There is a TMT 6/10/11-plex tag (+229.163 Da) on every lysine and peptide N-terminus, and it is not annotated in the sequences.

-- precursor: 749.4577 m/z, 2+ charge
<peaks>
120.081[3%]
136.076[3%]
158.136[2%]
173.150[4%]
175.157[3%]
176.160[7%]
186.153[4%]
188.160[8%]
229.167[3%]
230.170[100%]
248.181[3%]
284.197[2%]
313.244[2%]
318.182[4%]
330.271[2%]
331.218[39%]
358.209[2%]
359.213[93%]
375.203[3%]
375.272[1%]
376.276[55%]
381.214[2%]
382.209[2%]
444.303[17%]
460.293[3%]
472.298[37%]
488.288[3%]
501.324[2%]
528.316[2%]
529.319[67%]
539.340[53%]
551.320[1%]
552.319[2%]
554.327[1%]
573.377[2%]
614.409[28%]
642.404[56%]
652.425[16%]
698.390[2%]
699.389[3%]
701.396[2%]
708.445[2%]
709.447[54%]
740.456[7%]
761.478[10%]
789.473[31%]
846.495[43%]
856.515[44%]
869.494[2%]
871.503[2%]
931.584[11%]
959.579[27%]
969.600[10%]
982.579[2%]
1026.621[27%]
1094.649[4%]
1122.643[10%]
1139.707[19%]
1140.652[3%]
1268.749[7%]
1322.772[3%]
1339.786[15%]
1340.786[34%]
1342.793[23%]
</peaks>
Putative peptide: ELGLFGLYK, high
Mods: only the fixed ones; Molecular formula: C67[13C]8H118N12[15N]2O17; Calculated monoisotopic mass: 1496.9008 Da; Precursor mass error: +0.0 ppm; Measured neutral mass: 1496.901 Da; Order taken from the database: none
Ions assigned: 120.08 (imm(F)) | 136.08 (imm(Y)) | 230.17 (whole tag) | 284.20 (internal LGL) | 318.18 (internal GLF) | 331.22 (a1+) | 359.21 (b1+) | 375.20 (internal GLFG) | 376.28 (y1+) | 444.30 (a2+) | 472.30 (b2+) | 501.32 (a3+) | 529.32 (b3+) | 539.34 (y2+) | 614.41 (a4+) | 642.40 (b4+) | 652.43 (y3+) | 709.45 (y4+) | 740.46 (prec-H2O++) | 761.48 (a5+) | 789.47 (b5+) | 846.50 (b6+) | 856.52 (y5+) | 931.58 (a7+) | 959.58 (b7+) | 969.60 (y6+) | 1026.62 (y7+) | 1094.65 (a8+) | 1122.64 (b8+) | 1139.71 (y8+)

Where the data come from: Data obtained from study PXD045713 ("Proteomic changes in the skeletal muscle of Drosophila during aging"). Species sampled: Drosophila melanogaster. The sample: run type: fraction series; strain: w1118; material: thorax (skeletal muscle), male; mixed conditions: age 1 week and 8 weeks; fraction: 11. The proteins had been digested by trypsin. Precursors were fragmented using HCD; instrument: Orbitrap Fusion.